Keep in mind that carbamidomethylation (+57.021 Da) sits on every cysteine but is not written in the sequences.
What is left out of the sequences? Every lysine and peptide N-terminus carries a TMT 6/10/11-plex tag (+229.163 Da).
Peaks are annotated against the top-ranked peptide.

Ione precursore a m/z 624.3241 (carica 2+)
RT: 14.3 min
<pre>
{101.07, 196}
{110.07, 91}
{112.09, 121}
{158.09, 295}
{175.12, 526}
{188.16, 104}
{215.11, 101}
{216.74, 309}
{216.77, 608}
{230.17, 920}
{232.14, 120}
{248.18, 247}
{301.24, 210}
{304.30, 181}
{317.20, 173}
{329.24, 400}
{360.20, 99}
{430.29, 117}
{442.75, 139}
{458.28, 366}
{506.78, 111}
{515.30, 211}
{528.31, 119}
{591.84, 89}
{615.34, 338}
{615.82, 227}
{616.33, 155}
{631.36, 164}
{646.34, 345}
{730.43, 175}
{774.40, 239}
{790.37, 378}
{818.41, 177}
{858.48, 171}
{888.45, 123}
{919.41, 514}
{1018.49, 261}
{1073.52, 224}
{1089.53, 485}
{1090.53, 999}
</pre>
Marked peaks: y1+ at 175.12, y2+ at 232.14, y3+ at 360.20, y7+ at 790.37, y8+ at 919.41, b1+ at 329.24, b2+ at 458.28, b3+ at 515.30, b4+ at 646.34, b5+ at 774.40, b6+ at 888.45, b8+ at 1073.52, y1-NH3+ at 158.09, y2-NH3+ at 215.11, a1+ at 301.24, a2+ at 430.29, imm Q at 101.07, imm R-NH3 at 112.09, whole tag at 230.17
Candidate sequences:
1. VEGMQNQGR | confident, 99%
Modifications: only the fixed ones | Calculated monoisotopic mass: 1246.6291 Da | Precursor error: +3.6 ppm | Cleavages seen: 8 of 8 | Source protein: Ribosome-binding protein 1 (Rrbp1, F1M853) | Organism: Rattus norvegicus | Order taken from the database: none

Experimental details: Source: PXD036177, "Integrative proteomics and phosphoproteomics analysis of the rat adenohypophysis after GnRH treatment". Sample organism: Rattus norvegicus. Sample details: material: adenohypophysis; multiplexed conditions: negative control and GnRH (gonadorelin) treated. Proteolysis: trypsin. How were the spectra acquired? On Q Exactive HF, using HCD.